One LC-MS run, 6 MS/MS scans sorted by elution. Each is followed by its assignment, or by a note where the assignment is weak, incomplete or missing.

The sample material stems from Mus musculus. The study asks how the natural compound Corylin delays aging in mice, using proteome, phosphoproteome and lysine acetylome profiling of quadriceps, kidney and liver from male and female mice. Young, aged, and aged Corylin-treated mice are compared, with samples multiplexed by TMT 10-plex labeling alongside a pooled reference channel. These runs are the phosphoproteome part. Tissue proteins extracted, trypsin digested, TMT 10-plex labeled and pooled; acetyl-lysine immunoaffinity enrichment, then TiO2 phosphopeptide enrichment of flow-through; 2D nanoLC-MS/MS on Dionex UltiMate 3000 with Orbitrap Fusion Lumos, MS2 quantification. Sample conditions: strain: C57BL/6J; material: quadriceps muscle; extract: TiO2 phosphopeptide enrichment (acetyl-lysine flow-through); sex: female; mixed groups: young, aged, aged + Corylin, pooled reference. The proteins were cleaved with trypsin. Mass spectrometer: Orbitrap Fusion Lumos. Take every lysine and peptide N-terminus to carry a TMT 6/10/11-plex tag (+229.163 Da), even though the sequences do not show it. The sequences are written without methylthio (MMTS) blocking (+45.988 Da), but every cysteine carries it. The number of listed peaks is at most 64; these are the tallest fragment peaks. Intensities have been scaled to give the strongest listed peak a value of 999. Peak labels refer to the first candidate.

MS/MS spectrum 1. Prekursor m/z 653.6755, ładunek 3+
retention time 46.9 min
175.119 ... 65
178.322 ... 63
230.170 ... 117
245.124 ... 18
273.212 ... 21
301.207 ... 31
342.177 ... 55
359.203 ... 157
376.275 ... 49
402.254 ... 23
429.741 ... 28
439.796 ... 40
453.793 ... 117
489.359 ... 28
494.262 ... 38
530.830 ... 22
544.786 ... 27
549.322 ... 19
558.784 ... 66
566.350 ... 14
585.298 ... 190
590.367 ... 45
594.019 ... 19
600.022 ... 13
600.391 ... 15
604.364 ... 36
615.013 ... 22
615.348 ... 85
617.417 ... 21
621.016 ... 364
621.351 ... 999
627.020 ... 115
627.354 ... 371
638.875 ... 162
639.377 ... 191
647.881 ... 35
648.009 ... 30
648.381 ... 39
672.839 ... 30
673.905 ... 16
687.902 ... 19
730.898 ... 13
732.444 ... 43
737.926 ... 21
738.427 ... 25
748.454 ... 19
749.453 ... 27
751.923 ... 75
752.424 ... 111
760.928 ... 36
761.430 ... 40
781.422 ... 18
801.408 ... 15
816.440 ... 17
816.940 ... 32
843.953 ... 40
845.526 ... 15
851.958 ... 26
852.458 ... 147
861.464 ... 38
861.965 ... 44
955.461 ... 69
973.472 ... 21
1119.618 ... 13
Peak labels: y1 (175.119), intact tag (230.170), y2-17 (245.124), a1 (273.212), b1 (301.207), y3-17 (342.177), y3 (359.203), b2 (402.254), b4(2+) (453.793), b6(2+) (530.830), b3 (549.322), b7(2+) (604.364), b8-98(2+) (638.875), b8-98(2+) isotope (639.377)
Matches:
1) ATFKPGFS(+79.97)PQPSR with an M+1 precursor: 0.50

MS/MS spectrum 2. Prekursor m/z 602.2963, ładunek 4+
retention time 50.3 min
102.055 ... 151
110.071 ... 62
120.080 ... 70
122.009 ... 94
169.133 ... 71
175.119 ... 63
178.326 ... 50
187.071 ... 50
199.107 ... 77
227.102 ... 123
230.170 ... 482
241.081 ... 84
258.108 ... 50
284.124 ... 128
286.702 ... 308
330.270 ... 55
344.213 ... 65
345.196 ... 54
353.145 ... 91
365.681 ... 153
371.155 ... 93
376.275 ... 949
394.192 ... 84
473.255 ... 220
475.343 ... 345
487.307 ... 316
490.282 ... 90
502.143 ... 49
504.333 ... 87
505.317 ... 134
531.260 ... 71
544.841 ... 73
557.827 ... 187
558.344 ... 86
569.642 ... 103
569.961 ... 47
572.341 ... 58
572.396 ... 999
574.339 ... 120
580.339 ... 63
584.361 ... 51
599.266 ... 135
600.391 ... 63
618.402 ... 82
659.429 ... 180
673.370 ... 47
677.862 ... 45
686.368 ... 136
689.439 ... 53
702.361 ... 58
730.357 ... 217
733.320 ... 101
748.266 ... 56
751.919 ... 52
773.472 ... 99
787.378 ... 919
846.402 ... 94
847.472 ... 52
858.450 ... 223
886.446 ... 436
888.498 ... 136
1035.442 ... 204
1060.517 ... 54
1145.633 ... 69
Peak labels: immonium E (102.055), int. EG (187.071), int. PE-28 (199.107), int. PE (227.102), intact tag (230.170), int. Q(+0.98)Q (258.108), int. PEG (284.124), y3(2+) (286.702), b1 (344.213), int. PEGS (371.155), y1 (376.275), b2 (473.255), y2 (475.343), y3 (572.396), int. PEGSID (599.266), y4 (659.429), y11-17(2+) (677.862), y11(2+) (686.368), a4 (702.361), b4 (730.357), y5 (773.472), b5 (787.378), a6 (858.450), b6 (886.446), y6 (888.498), b7 (1035.442), y9 (1145.633)
Matches:
1) NQ(+0.98)QEGVCPEGSIDNSPVK: 0.55
2) N(+0.98)QQEGVCPEGSIDNSPVK: 0.45
The peaks do not settle the modification site.

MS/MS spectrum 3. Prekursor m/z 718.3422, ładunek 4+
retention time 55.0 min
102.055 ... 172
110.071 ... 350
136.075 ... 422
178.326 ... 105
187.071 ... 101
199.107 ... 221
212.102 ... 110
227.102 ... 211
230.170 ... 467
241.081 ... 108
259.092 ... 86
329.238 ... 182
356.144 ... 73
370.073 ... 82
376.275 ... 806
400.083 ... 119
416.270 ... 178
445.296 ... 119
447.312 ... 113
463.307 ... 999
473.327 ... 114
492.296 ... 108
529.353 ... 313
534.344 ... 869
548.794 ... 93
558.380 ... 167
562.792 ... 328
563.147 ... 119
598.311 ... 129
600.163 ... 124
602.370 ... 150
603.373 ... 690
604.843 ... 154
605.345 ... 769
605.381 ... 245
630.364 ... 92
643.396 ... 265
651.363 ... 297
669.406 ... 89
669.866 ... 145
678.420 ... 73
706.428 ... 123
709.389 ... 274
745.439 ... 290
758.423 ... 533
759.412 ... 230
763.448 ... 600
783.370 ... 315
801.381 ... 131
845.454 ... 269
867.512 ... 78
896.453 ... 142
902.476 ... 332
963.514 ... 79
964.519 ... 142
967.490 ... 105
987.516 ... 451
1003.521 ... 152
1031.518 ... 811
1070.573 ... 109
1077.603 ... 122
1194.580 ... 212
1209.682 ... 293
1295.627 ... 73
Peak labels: immonium E (102.055), immonium Y (136.075), int. GE (187.071), intact tag (230.170), b1 (329.238), y1 (376.275), b2 (416.270), y2-18 (445.296), y2 (463.307), b3 (529.353), y3 (534.344), y4 (605.381), b4 (643.396), y5 (706.428), y6-18 (745.439), b5 (758.423), y6 (763.448), b6 (845.454), b7 (902.476), a8 (1003.521), b8 (1031.518), y9 (1077.603), b9 (1194.580), b10 (1295.627)
Matches:
1) VSINDSGEYTCM(+15.99)AENSIGTAASK with an M+2 precursor: 0.95

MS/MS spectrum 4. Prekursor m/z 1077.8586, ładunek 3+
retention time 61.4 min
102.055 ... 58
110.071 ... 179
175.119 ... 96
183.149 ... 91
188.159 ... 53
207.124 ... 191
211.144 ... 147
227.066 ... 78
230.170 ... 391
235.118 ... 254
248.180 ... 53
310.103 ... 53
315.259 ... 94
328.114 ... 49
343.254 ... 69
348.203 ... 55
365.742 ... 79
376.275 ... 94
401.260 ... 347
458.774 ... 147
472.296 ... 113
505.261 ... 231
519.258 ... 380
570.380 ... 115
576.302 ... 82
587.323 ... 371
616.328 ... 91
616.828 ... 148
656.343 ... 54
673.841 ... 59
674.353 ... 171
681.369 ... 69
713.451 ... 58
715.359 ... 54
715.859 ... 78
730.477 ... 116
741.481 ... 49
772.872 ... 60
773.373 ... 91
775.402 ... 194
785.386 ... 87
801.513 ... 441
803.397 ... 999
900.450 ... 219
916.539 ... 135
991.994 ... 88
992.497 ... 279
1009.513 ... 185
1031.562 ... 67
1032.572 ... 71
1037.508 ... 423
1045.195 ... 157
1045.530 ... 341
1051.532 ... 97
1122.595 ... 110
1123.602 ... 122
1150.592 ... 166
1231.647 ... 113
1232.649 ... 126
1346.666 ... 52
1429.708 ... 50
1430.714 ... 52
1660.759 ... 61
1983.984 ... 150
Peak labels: immonium E (102.055), immonium H (110.071), y1 (175.119), int. IP-28 (183.149), int. PH-28 (207.124), int. IP (211.144), intact tag (230.170), int. PH (235.118), a1 (315.259), b1 (343.254), int. PHI (348.203), y4(2+) (365.742), y5(2+) (401.260), y6(2+) (458.774), b2 (472.296), b7(2+) (519.258), b3 (587.323), y9(2+) (616.328), y9(2+) isotope (616.828), b4-18 (656.343), y10(2+) (673.841), b4 (674.353), y4-17 (713.451), y11-98(2+) (715.359), y11-98(2+) isotope (715.859), y4 (730.477), y12-98(2+) (772.872), y12-98(2+) isotope (773.373), a5 (775.402), b5-18 (785.386), y5 (801.513), b5 (803.397), b6 (900.450), y6 (916.539), y16-98(2+) (991.994), y16-98(2+) isotope (992.497), a7 (1009.513), y7 (1031.562), y7 isotope (1032.572), b7 (1037.508), a8 (1122.595), a8 isotope (1123.602), b8 (1150.592), y9 (1231.647), y9 isotope (1232.649), y10 (1346.666), y11-98 (1429.708), y11-98 isotope (1430.714)
Matches:
1) IEDSEPHIPLIDDT(+79.97)DAEDDAPTKR with an M+1 precursor: 0.99

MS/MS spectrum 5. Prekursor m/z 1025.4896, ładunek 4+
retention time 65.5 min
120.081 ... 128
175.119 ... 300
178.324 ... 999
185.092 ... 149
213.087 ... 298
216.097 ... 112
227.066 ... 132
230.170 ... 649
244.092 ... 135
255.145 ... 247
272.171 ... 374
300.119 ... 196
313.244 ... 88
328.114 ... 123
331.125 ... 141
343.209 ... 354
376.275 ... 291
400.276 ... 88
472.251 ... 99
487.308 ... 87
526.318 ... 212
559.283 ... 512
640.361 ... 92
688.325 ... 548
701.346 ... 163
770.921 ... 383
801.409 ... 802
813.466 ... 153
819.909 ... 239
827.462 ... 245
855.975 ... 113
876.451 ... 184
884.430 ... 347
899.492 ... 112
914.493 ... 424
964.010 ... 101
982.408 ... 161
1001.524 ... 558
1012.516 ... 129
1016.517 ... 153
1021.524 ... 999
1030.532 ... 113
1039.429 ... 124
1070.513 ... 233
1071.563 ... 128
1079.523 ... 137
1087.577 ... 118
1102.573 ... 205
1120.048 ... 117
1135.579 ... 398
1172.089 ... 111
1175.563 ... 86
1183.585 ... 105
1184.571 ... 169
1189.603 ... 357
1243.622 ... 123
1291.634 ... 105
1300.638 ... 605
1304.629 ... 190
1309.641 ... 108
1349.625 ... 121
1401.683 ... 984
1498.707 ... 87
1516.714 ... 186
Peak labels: y1 (175.119), int. DP-28 (185.092), int. DP (213.087), int. SQ (216.097), intact tag (230.170), int. NE (244.092), y2-17 (255.145), y2 (272.171), int. PDS (300.119), int. DPD (328.114), int. SQD (331.125), y3 (343.209), b2 (400.276), y4 (472.251), int. Q(+0.98)K (487.308), b4-98 (526.318), y5 (559.283), b5-98 (640.361), y6 (688.325), y13(2+) (701.346), b11-98(2+) (770.921), y7 (801.409), b11(2+) (819.909), b12-98(2+) (827.462), b13-98(2+) (855.975), b12(2+) (876.451), b7-98 (884.430), b14-98(2+) (899.492), y8 (914.493), b15-98(2+) (964.010), b7 (982.408), y9 (1001.524), b16-98(2+) (1021.524), b8 (1039.429), b16(2+) (1070.513), y10 (1102.573), b17(2+) (1120.048), b18-98(2+) (1135.579), b18-18(2+) (1175.563), b10-98 (1183.585), b18(2+) (1184.571), y11 (1189.603), b21-98(2+) (1300.638), y12 (1304.629), b21(2+) (1349.625), y13 (1401.683), y14-18 (1498.707), y14 (1516.714)
Matches:
1) GLGS(+79.97)NEDGLQ(+0.98)KLGSEDVESQDPDSTSLLESEAPR: 0.90

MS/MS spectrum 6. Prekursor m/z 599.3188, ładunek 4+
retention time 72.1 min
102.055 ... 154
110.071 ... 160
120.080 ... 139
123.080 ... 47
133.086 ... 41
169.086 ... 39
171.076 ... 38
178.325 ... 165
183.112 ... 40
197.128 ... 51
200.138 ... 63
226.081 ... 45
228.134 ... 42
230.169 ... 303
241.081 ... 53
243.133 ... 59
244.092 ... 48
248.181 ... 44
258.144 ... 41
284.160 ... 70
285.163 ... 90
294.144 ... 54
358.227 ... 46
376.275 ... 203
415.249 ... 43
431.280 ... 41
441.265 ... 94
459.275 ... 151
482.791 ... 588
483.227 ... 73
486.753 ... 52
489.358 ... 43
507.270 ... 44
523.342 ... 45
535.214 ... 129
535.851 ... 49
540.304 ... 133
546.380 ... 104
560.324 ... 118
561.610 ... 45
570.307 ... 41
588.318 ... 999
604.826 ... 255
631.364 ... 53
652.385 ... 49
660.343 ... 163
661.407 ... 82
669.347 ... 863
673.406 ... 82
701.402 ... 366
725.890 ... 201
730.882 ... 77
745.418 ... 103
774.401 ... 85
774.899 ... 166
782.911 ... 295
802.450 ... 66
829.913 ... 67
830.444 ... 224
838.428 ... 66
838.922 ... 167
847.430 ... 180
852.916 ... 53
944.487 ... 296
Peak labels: immonium E (102.055), immonium F (120.080), int. NI-28 (200.138), int. EN-18 (226.081), int. NI (228.134), intact tag (230.169), int. Q(+0.98)I (243.133), int. EN (244.092), b2 (358.227), y1 (376.275), a3 (431.280), b3-18 (441.265), b3 (459.275), y6(2+) (482.791), y2 (489.358), y7(2+) (540.304), y3 (546.380), a4 (560.324), b4-18 (570.307), b4 (588.318), y8(2+) (604.826), y9-18(2+) (660.343), y4 (661.407), y9(2+) (669.347), a5 (673.406), b5 (701.402), y10(2+) (725.890), y11-17(2+) (774.401), y11(2+) (782.911), a6 (802.450), b6 (830.444), y12-18(2+) (838.428), y12-17(2+) (838.922), y12(2+) (847.430), b7 (944.487)
Matches:
1) AGTQ(+0.98)IENIEEDFRDGLK: 0.99